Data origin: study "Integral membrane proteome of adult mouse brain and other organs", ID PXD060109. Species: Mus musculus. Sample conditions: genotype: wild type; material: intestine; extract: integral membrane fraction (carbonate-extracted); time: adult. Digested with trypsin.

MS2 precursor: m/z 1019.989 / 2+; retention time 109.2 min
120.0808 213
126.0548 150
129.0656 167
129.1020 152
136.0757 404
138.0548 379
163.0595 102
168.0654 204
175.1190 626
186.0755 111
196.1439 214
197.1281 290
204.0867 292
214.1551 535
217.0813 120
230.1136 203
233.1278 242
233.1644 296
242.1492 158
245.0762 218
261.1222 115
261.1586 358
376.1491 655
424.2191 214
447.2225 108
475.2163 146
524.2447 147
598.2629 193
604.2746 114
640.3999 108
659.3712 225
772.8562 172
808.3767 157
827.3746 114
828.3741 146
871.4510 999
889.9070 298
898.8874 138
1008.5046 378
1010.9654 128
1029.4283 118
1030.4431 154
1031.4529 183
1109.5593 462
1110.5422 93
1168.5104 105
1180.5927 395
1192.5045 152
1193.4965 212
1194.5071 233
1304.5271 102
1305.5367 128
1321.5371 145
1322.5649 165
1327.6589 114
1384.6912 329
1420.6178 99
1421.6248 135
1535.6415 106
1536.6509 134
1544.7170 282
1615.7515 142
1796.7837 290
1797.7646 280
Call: FLYAC(cam)GFATHPDEELLR
Match confidence: 99%
Modified residues: carbamidomethylation on C5
Elemental formula: C93H135N23O27S
Calculated mass: 2037.9618 Da
Matched intensity: 47%
Bonds covered: 11 of 16
Source protein: Microsomal triglyceride transfer protein large subunit (Mttp, O08601)
Organism: Mus musculus
Order taken from the database: F1-L2, P11-D12, E13-L16
Fragment matches: 120.08 [Imm-F] | 136.08 [Imm-Y] | 175.12 [y1] | 217.08 [internal DE-CO] | 233.16 [a2] | 245.08 [internal DE] | 261.16 [b2] | 424.22 [b3] | 659.37 [y5] | 772.86 [y13^2] | 808.38 [y14^2] | 871.45 [y7] | 889.91 [y15^2] | 1008.50 [y8] | 1010.97 [precursor-H2O^2] | 1031.45 [b9] | 1109.56 [y9] | 1168.51 [b10] | 1180.59 [y10] | 1327.66 [y11] | 1384.69 [y12] | 1544.72 [y13] | 1615.75 [y14]